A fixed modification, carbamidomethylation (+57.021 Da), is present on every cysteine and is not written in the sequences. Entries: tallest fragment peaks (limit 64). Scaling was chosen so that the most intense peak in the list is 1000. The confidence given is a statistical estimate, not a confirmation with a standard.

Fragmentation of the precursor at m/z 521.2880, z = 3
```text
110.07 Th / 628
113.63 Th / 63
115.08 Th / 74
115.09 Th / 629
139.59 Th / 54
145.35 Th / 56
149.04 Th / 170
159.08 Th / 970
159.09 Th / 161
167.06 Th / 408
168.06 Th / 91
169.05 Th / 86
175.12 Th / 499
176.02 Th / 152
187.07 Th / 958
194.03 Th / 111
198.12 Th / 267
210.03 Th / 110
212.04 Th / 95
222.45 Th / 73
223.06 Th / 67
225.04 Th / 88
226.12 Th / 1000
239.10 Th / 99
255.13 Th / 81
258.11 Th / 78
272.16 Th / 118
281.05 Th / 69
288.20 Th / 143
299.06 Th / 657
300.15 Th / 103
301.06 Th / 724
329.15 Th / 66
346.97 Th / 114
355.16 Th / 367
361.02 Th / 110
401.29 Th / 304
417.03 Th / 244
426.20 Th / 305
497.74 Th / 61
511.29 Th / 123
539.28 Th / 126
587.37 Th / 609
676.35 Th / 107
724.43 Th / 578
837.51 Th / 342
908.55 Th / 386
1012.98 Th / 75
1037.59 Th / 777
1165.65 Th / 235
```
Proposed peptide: DAIPQEALHWLLR
Assignment confidence: 99%
Modified residues: none
Mass error: +0.6 ppm
Explained intensity: 65%
Backbone bonds with an ion: 11 of 12
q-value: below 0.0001
Protein: Uncharacterized protein (LtaPh_2409100, A0A640KI98)
Precursor neutral mass: 1560.842 Da
Residues whose order the peaks leave open: D1-A2
Ion assignments: internal PQ (226.12) | a2 (159.08) | b2 (187.07) | y8 (1037.59) | imm(H) (110.07) | y4 (587.37) | y5 (724.43) | y1 (175.12) | y7 (908.55) | internal PQE (355.16) | y6 (837.51) | internal PQEA (426.20) | y3 (401.29) | internal PQ-CO (198.12) | y9 (1165.65) | imm(W) (159.09) | y2 (288.20) | internal PQEAL (539.28) | a3 (272.16) | b3 (300.15) | internal QE (258.11) | internal QEA (329.15)

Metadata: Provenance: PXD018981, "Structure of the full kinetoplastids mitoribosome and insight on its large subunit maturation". Organisms in this study: Leishmania tarentolae and Trypanosoma cruzi cruzi. Proteins were subjected to digestion with trypsin. MS/MS acquired on Q Exactive.